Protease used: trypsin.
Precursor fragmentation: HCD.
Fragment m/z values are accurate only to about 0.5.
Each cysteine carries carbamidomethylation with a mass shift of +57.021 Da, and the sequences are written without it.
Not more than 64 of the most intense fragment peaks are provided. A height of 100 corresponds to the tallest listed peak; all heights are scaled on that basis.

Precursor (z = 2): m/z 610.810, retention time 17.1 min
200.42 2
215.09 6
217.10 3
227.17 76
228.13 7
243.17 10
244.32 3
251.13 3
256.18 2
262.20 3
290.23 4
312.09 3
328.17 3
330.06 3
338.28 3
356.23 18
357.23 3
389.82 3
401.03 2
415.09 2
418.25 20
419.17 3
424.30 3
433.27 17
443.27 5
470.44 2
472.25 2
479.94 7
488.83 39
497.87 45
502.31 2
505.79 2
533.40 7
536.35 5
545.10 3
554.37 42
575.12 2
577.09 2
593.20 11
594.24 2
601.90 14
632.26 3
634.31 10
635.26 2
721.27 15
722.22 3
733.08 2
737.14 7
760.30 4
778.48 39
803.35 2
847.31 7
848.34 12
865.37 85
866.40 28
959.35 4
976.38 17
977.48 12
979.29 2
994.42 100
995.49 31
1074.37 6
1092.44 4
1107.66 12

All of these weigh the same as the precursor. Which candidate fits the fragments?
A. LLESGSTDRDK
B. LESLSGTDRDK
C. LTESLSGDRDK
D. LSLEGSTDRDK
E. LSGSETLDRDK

Option A. Matches among the b and y ions: 20 for A, 15 for B, 10 for C, 14 for D and 10 for E.

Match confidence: 99%
Fragment matches:
y2 262.20
y3 418.25
y4 533.40
y5 634.31
y6 721.27
y7 778.48
y7++ 389.82
y8 865.37
y8++ 433.27
y9 994.42
y9++ 497.87
y10 1107.66
y10++ 554.37
b2 227.17
b3 356.23
b4 443.27
b8 803.35
b9 959.35
b10 1074.37
y7-H2O 760.30
y8-H2O 847.31
y8-NH3 848.34
y9-H2O 976.38
y9-H2O++ 488.83
b3-H2O 338.28
a3 328.17
p-H2O++ 601.90
b3 isotope 357.23
y3 isotope 419.17
y5 isotope 635.26
y6 isotope 722.22
y8 isotope 866.40
y9-H2O isotope 977.48
y9 isotope 995.49